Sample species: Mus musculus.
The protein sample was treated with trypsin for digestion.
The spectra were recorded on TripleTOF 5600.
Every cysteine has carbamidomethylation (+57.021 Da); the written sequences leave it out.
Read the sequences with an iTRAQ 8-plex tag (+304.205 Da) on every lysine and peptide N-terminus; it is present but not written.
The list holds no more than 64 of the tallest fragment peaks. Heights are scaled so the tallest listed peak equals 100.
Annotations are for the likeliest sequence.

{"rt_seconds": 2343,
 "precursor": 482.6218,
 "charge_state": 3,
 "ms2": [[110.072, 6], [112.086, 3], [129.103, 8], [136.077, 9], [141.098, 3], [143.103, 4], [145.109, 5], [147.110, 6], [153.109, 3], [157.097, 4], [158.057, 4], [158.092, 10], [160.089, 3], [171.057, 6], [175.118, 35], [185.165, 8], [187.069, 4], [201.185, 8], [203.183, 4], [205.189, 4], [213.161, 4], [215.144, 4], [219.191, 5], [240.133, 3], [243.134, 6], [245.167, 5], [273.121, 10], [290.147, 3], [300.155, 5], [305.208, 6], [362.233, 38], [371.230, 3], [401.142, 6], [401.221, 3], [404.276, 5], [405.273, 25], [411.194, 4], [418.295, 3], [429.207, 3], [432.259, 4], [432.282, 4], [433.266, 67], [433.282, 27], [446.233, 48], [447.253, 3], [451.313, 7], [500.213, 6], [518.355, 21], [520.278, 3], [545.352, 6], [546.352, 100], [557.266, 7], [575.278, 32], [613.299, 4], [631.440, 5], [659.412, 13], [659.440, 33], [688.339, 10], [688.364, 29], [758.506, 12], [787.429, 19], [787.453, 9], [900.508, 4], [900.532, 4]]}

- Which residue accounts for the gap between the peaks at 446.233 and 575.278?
  The spacing comes out at 129.045. That corresponds to glutamate (E), residue mass 129.043.

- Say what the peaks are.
  546.352: b3
433.266: b2
446.233: y4
362.233: b1
175.118: y1
659.440: b4
575.278: y5
688.364: y6
405.273: a2
518.355: a3
787.429: y7
758.506: b5
273.121: y2-NH3
158.092: y1-NH3
185.165: IV-CO internal
129.103: GV-CO internal
557.266: y5-H2O
243.134: LE internal
300.155: LEG internal
631.440: a4
157.097: GV internal
900.508: y8
213.161: IV internal
112.086: imm. R-NH3
429.207: y4-NH3
290.147: y2

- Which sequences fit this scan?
  GALIVLEGVDR
Est. probability: 99%

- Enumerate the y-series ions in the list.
  y1, y2, y4, y5, y6, y7 and y8.

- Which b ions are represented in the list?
  b1, b2, b3, b4 and b5.